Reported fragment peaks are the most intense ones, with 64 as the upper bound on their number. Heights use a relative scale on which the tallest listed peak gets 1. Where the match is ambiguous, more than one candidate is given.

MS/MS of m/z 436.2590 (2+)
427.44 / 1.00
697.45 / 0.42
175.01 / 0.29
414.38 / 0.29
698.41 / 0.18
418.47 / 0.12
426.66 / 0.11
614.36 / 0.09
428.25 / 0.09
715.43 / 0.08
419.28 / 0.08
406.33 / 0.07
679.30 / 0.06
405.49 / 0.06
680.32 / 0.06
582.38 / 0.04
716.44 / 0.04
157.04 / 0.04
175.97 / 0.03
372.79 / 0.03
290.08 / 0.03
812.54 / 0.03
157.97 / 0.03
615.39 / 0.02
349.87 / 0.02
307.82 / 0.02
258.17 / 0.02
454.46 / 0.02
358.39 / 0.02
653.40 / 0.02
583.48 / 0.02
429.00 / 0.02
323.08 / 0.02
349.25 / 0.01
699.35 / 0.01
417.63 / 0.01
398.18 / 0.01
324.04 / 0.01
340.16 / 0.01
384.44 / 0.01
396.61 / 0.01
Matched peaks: 175.01 [y1+ +R] | 290.08 [y2+ +D] | 614.36 [y5+ +PVK] | 307.82 [y5++] | 715.43 [y6+ +T] | 582.38 [b5+] | 697.45 [b6+ +D] | 157.04 [y1-H2O+] | 679.30 [b6-H2O+] | 427.44 [precursor-H2O++] | 583.48 [b5+ M+1] | 615.39 [y5+ M+1] | 716.44 [y6+ M+1]
Sequence: RTPVKDR, very likely
Molecular formula: C36H66N14O11
Theoretical neutral mass: 870.5035 Da
Intensity explained: 60%
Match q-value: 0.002
Source protein: Leucine-rich repeat flightless-interacting protein 2 (Lrrfip2, Q91WK0)
Location: 10-16
Organism: Mus musculus
Residues whose order the peaks leave open: P3-K5

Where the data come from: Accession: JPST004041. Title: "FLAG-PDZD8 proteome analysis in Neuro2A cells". Sample: Mus musculus. The study identifies proteins that associate with PDZD8 in mouse Neuro2A cells. FLAG-PDZD8 complexes were purified from cells stably expressing FLAG-PDZD8 or an empty control vector and analysed by shotgun proteomics; peptides found in the control were subtracted from those in the FLAG-PDZD8 pull-down. Experimental condition: strain: Neuro2A; material: cells; extract: anti-FLAG immunoprecipitate, SDS-PAGE. The sample was digested using trypsin. What were the spectra measured on? LTQ Orbitrap. Low-resolution MS/MS; allow 0.5 m/z on fragment masses.